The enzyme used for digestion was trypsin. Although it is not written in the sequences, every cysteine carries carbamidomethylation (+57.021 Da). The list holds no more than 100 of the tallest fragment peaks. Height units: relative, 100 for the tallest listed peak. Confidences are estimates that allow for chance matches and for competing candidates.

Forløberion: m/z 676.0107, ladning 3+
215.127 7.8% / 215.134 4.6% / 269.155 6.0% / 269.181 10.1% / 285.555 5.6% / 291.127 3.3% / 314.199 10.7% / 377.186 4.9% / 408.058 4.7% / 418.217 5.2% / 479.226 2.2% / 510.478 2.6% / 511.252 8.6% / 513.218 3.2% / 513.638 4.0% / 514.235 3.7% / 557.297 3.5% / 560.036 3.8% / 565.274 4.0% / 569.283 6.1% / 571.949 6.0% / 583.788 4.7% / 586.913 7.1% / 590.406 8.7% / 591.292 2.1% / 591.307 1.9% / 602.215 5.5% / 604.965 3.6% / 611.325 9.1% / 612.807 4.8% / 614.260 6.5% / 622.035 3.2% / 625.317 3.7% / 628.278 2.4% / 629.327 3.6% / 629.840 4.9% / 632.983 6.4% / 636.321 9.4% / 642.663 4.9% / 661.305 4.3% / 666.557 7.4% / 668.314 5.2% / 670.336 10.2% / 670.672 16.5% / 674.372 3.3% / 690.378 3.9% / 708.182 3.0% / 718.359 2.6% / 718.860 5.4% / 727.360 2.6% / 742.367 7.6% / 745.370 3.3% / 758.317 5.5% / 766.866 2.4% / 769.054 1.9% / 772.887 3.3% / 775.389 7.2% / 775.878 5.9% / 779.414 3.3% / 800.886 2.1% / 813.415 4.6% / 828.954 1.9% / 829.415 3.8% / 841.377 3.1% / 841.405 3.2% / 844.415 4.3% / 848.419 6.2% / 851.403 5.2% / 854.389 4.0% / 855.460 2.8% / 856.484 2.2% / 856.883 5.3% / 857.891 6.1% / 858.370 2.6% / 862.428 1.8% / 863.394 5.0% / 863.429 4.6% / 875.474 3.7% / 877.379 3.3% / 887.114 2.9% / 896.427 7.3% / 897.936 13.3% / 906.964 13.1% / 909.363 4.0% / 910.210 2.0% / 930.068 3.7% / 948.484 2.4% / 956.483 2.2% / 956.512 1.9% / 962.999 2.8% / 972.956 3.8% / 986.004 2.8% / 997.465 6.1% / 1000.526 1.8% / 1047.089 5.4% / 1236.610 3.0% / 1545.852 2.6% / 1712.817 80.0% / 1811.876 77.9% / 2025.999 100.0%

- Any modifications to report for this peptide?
  No, there is none to report.

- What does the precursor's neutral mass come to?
  Take the m/z, subtract 1.00728, multiply what remains by 3, and you get 2025.010 Da.

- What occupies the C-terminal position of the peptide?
  Leucine or isoleucine [L/I].

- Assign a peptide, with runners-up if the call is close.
  TIVYNVNHETLTKEDHI
Match confidence: near certain

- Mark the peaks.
  b5	591.307
parent-NH3+++	670.336
parent-NH3+++ isotope	670.672
b6	690.378
y12++	718.359
y6	742.367
y13-NH3++	766.866
y13++	775.389
b14-NH3++	813.415
y7	855.460
y15-NH3++	897.936
y8	956.512
y16++	962.999
y14	1712.817
y15	1811.876